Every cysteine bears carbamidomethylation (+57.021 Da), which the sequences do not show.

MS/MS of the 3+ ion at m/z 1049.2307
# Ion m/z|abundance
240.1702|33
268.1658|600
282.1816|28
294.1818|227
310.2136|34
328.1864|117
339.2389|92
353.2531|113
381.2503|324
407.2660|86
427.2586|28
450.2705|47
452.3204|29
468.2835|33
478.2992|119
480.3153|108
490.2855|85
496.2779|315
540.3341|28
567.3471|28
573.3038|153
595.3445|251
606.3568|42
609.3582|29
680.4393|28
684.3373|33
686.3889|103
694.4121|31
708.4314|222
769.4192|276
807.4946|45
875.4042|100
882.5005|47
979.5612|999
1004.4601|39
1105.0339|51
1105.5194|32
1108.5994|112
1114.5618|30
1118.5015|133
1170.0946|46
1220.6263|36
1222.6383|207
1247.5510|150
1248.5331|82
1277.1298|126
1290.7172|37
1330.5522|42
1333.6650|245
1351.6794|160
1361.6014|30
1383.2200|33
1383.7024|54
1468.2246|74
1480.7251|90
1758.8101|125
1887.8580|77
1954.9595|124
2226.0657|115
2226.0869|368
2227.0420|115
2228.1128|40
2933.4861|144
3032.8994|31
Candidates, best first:
- VLPAVLDVLPLKEDYEENEPIYQAIFK: 99%
Modifications: none
Chemical formula: C148H229N31O44
Theoretical neutral mass: 3144.6635 Da
Mass error: +2.2 ppm
Cleavages seen: 21 of 26
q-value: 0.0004
Measured neutral mass: 3144.670 Da
Stretches of unproven order: V1-L2, P10-K12, D14-Y15, F26-K27
Labelled peaks:
ion	m/z
y2	294.1818
y3	407.2660
y4	478.2992
y5	606.3568
y6	769.4192
y7	882.5005
y8	979.5612
y8^2	490.2855
y9	1108.5994
y10	1222.6383
y11	1351.6794
y12	1480.7251
y14	1758.8101
y15	1887.8580
y18	2226.0869
y19^2	1170.0946
y21^2	1277.1298
y22^2	1333.6650
y23^2	1383.2200
y25	2933.4861
b3	310.2136
b4	381.2503
b5	480.3153
b7	708.4314
b8	807.4946
y18-NH3^2	1105.0339
a4	353.2531
a5	452.3204
internal PAV	268.1658
internal LPA	282.1816
internal VLD	328.1864
internal PLK	339.2389
internal PAVLD	496.2779
internal PIYQA	573.3038
internal PAVLDV	595.3445
internal PIYQAI	686.3889

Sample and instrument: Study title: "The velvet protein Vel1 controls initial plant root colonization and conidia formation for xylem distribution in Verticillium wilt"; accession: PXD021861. This one is from Verticillium dahliae JR2. Recorded for this sample: strain: JR2; material: mycelium; medium: potato dextrose medium; time: 72 h growth; extract: GFP-Trap affinity pull-down. Cleaved with trypsin. Data acquired on Q Exactive HF. Where isotope peaks gave a fragment's charge, it was converted to its singly charged m/z.